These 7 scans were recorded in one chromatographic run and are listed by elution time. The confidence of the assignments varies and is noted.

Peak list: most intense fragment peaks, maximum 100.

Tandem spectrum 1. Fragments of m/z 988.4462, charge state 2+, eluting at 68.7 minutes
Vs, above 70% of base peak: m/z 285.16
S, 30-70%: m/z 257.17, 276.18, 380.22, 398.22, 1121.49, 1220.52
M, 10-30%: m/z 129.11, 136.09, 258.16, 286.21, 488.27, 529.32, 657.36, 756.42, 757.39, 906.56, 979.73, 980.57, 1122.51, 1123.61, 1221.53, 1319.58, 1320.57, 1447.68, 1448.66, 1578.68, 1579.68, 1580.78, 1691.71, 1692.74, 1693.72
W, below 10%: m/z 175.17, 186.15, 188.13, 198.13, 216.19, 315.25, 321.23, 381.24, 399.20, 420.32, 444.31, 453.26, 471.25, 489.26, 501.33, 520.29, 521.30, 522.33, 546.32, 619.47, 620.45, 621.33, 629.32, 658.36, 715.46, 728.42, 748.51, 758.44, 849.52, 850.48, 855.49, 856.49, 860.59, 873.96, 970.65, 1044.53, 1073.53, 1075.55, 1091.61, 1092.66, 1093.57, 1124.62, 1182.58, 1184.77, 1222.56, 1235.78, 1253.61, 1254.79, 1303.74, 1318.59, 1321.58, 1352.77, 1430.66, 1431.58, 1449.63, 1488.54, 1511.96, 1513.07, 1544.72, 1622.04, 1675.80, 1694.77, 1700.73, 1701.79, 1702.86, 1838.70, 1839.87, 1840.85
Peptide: no reliable match
Neutral mass: 1974.878 Da

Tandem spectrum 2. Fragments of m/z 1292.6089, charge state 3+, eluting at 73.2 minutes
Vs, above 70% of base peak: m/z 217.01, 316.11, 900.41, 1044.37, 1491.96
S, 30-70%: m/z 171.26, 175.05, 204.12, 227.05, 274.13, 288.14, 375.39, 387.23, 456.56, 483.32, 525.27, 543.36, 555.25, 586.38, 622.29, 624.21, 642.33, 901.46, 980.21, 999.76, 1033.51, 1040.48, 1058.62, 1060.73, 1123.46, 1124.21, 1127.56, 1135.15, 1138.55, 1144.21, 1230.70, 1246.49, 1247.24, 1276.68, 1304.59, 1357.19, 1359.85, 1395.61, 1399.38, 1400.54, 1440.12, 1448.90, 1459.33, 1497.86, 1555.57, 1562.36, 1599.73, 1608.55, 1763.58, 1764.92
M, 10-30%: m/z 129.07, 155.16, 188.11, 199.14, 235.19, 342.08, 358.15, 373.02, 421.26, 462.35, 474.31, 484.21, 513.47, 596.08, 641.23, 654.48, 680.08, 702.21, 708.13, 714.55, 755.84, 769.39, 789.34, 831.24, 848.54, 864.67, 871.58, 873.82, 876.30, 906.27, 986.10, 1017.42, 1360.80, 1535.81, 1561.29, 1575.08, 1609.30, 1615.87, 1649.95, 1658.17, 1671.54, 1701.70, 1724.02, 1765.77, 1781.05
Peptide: SEVASSVFSSSSTQGVTNHAPLSGESLTQVGSDCYTVR with an M+1 precursor
Assignment confidence: 80%
Also possible: SEVASSVFSSSSTQGVTN[+0.9840]HAPLSGESLTQVGSDCYTVR (prob. 5%)
From protein: Oxysterol-binding protein-related protein 11 (OSBPL11, Q9BXB4)
Neutral mass: 3874.805 Da (M+1 peak)
Annotated peaks (top candidate): 175.05 is y1, 188.11 is y3 2+, 199.14 is b2-H2O, 217.01 is b2, 274.13 is y2, 288.14 is a3, 316.11 is b3, 358.15 is y3-NH3, 375.39 is y3, 387.23 is b4, 474.31 is b5, 641.23 is y5, 642.33 is b7-H2O, 789.34 is b8-H2O, 831.24 is y24 3+, 873.82 is y25 3+, 876.30 is b9-H2O, 900.41 is y8, 901.46 is y8 13C, 1060.73 is y20 2+, 1127.56 is y10, 1246.49 is y24 2+, 1608.55 is y31 2+, 1658.17 is y32 2+, 1701.70 is y16

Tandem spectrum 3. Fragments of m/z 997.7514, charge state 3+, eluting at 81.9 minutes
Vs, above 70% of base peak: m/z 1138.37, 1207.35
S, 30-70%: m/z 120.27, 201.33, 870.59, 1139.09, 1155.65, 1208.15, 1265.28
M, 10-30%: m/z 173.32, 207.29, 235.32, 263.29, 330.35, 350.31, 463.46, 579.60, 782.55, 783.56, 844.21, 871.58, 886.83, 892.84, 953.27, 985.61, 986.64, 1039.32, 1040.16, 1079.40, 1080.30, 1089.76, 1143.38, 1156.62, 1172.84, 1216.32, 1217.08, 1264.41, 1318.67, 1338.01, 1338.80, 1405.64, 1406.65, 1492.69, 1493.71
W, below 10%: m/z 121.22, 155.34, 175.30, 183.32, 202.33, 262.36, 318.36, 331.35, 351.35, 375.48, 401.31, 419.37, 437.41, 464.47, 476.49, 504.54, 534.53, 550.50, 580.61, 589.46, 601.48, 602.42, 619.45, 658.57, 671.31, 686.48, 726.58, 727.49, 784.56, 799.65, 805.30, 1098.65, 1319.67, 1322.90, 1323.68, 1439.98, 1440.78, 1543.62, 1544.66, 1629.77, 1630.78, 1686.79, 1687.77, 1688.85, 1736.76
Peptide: LSFDSS[+79.9663]PTSSTDGHSSYGLDSGFCTISR
Assignment confidence: 50%
Also possible: LSFDSSPTSS[+79.9663]TDGHSSYGLDSGFCTISR (prob. 20%); LSFDSSPTSST[+79.9663]DGHSSYGLDSGFCTISR (prob. 10%); LSFDSSPTS[+79.9663]STDGHSSYGLDSGFCTISR (prob. 5%)
Neutral mass: 2990.232 Da
Annotated peaks (top candidate): 120.27 is imm. F, 173.32 is a2, 175.30 is y1, 183.32 is b2-H2O, 201.33 is b2, 262.36 is y2, 330.35 is b3-H2O, 375.48 is y3, 463.46 is b4, 464.47 is b4 13C, 476.49 is y4, 550.50 is b5, 579.60 is y5, 580.61 is y5 13C, 601.48 is y17 3+, 619.45 is b6-H3PO4, 726.58 is y6, 783.56 is y7, 784.56 is y7 13C, 844.21 is y16 2+, 870.59 is y8, 871.58 is y8 13C, 985.61 is y9, 1039.32 is y20 2+, 1089.76 is y21 2+, 1098.65 is y10, 1138.37 is y22 2+, 1155.65 is y11, 1156.62 is y11 13C, 1172.84 is y23-H3PO4 2+, 1207.35 is b23 2+, 1216.32 is y24-H3PO4 2+, 1265.28 is y24 2+, 1318.67 is y12, 1319.67 is y12 13C, 1322.90 is y25 2+, 1439.98 is y27 2+, 1492.69 is y14, 1493.71 is y14 13C, 1629.77 is y15, 1630.78 is y15 13C, 1686.79 is y16, 1687.77 is y16 13C

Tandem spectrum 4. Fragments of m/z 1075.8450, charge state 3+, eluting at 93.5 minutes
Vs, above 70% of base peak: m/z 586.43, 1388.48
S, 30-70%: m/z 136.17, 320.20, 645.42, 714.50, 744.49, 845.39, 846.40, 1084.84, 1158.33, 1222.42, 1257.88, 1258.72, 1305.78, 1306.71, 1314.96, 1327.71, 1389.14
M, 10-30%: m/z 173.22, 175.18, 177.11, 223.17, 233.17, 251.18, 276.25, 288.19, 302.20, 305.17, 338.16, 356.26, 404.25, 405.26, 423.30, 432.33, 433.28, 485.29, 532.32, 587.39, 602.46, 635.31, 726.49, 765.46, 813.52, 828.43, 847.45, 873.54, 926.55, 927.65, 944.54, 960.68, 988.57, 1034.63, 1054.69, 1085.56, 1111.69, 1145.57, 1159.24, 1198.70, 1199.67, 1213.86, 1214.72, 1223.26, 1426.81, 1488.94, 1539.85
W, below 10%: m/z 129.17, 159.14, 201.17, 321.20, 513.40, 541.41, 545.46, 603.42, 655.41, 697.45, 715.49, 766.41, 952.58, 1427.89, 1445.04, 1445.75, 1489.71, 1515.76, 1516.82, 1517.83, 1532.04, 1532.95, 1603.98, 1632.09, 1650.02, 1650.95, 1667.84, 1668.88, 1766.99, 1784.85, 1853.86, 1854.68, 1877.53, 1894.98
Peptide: YSSIFNAQFTNVCGKPT[-18.0106]LAEM[+15.9949]GCYGLGVTR
Assignment confidence: 20%
Also possible: YSSIFNAQFTNVCGKPTLAE[-18.0106]M[+15.9949]GCYGLGVTR (prob. 15%)
Neutral mass: 3224.513 Da
Annotated peaks (top candidate): 136.17 is imm. Y, 175.18 is y1, 223.17 is a2, 233.17 is b2-H2O, 251.18 is b2, 276.25 is y2, 320.20 is b3-H2O, 338.16 is b3, 423.30 is a4, 432.33 is y4, 433.28 is b4-H2O, 545.46 is y5, 602.46 is y6, 765.46 is y7, 1084.84 is y21 2+, 1158.33 is y22 2+, 1222.42 is y23 2+, 1257.88 is y24 2+, 1305.78 is y25-H2O 2+, 1314.96 is y25 2+, 1388.48 is y26 2+, 1445.04 is y27 2+, 1515.76 is b14-NH3, 1532.04 is y29 2+, 1853.86 is y18, 1854.68 is y18 13C

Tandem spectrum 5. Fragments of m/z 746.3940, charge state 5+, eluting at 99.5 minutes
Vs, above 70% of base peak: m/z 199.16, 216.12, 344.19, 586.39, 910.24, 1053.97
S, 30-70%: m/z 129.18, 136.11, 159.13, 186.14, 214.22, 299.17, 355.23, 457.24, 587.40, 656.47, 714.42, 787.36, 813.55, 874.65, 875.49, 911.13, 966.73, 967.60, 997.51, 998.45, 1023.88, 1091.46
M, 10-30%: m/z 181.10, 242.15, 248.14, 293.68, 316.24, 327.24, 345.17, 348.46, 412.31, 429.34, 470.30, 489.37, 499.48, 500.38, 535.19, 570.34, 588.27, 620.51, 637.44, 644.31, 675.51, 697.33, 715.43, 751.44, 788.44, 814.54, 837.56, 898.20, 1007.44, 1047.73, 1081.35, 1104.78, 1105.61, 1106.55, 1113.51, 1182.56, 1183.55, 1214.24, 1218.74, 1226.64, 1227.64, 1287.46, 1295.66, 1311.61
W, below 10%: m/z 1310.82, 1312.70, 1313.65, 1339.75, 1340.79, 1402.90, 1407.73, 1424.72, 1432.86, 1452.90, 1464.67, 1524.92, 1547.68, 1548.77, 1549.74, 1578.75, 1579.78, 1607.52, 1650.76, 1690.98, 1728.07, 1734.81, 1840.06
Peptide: SQQIIGQLSSLHN(deam)IYLIASIDHLNAPLMWDHAK
Assignment confidence: 40%
Also possible: SQQIIGQLSSLHNIYLIASIDHLNAPLMWDHAK with an M+1 precursor (prob. 35%); SQQIIGQLSSLHNIYLIASIDHLN(deam)APLMWDHAK (prob. 5%)
From protein: Origin recognition complex subunit 2 (ORC2, Q13416)
Neutral mass: 3726.934 Da
Annotated peaks (top candidate): 129.18 is y1-H2O, 136.11 is imm. Y, 159.13 is imm. W, 216.12 is b2, 316.24 is a3, 327.24 is b3-NH3, 344.19 is b3, 355.23 is y3, 457.24 is b4, 470.30 is y4, 499.48 is y8 2+, 570.34 is b5, 656.47 is y5, 787.36 is y6, 788.44 is y6 13C, 874.65 is y15 2+, 910.24 is y16 2+, 966.73 is y17 2+, 997.51 is y8, 1053.97 is y28 3+, 1091.46 is b20 2+ or y29 3+, 1104.78 is y19 2+, 1182.56 is y10, 1218.74 is y21 2+, 1287.46 is y22 2+, 1295.66 is y11, 1407.73 is b13, 1432.86 is y12, 1547.68 is y13, 1548.77 is y13 13C, 1579.78 is y28 2+

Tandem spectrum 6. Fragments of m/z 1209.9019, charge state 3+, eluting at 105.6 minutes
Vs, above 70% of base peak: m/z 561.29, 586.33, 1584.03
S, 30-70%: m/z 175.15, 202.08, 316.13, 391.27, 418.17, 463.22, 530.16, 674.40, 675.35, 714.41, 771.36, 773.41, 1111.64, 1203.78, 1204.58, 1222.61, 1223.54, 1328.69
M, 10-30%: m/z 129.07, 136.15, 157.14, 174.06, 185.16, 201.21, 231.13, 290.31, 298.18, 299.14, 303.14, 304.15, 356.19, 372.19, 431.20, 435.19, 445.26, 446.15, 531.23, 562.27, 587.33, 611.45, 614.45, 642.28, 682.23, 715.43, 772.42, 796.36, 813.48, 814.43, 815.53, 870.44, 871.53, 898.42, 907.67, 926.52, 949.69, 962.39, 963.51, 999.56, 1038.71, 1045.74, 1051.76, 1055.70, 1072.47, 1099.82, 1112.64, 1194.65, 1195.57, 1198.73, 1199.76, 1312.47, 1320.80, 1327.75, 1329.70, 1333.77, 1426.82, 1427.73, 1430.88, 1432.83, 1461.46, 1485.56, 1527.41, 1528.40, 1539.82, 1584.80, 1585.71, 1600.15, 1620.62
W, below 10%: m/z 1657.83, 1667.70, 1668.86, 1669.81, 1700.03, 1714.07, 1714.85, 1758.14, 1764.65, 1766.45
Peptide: NSGGFPVRFPYPCTQT[-18.0106]ELAM[+15.9949]IGEEECVLGLTDR
Assignment confidence: 10%
Also possible: NSGGFPVRFPYPCT[-18.0106]QTELAM[+15.9949]IGEEECVLGLTDR (prob. 10%); NSGGFPVRFPYPCTQTE[-18.0106]LAM[+15.9949]IGEEECVLGLTDR (prob. 10%)
Neutral mass: 3626.684 Da
Annotated peaks (top candidate): 136.15 is imm. Y, 157.14 is y1-H2O, 174.06 is a2, 175.15 is y1, 202.08 is b2, 231.13 is a3, 298.18 is b4-H2O, 316.13 is b4, 391.27 is y3, 435.19 is a5, 445.26 is b5-H2O, 446.15 is b5-NH3, 463.22 is b5, 530.16 is b10 2+, 561.29 is y5, 562.27 is y5 13C, 642.28 is b7-NH3, 674.40 is y6, 675.35 is y6 13C, 773.41 is y7, 815.53 is b8, 962.39 is b9, 1194.65 is a11 or y22-H2O 2+, 1203.78 is y22 2+, 1222.61 is b11, 1223.54 is b11 13C, 1333.77 is y24 2+, 1485.56 is y26 2+, 1714.07 is y31 2+

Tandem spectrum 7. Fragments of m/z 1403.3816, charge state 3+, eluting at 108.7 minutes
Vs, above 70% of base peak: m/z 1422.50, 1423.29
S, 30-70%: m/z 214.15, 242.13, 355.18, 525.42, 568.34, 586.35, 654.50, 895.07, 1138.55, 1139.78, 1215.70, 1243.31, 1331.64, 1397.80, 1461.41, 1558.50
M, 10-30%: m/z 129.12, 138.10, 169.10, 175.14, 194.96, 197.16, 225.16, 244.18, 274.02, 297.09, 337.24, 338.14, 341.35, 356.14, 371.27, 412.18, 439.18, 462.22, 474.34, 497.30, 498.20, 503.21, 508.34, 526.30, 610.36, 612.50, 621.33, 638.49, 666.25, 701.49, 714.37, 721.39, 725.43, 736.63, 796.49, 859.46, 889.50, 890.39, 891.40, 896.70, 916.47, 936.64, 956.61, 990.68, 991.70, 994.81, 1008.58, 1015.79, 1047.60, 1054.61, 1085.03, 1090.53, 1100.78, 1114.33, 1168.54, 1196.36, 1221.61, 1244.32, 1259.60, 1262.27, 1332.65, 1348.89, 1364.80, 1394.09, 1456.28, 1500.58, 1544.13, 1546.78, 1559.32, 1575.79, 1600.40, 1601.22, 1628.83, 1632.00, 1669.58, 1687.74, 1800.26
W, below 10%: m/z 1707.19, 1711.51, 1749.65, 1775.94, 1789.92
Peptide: QILLGIQELLNEPNIQDPAQAEAYTIYCQNRVEYEK with an M+1 precursor
Assignment confidence: 80%
Neutral mass: 4207.123 Da (M+1 peak)
Annotated peaks: 129.12 is y1-H2O, 214.15 is a2, 225.16 is b2-NH3, 242.13 is b2, 337.24 is b3-H2O, 338.14 is b3-NH3, 355.18 is b3, 356.14 is b3 13C, 412.18 is y6 2+, 439.18 is y3, 497.30 is a5, 508.34 is b5-NH3, 525.42 is b5, 568.34 is y4, 621.33 is b6-NH3, 638.49 is b6, 666.25 is y10 2+, 890.39 is y14 2+, 990.68 is b9-H2O or y16 2+, 991.70 is y25 3+ or b9-NH3, 1008.58 is b9, 1047.60 is y8-H2O, 1054.61 is y17 2+, 1138.55 is y19 2+, 1168.54 is y9, 1196.36 is y20 2+, 1331.64 is y10, 1332.65 is y10 13C, 1364.80 is b12, 1422.50 is y24 2+, 1544.13 is y26 2+, 1575.79 is b14, 1600.40 is y27 2+

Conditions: Sample source (organism): Homo sapiens. Conditions of this sample: strain: HEK; material: cell lysate; extract: GFP-Trap immunoprecipitation, on-bead trypsin/LysC digest; time: 2 days after transfection. Peptides were generated by digestion with trypsin. Measured on Orbitrap Fusion (HCD). Fragments were measured at unit resolution, so match them within 0.5 m/z.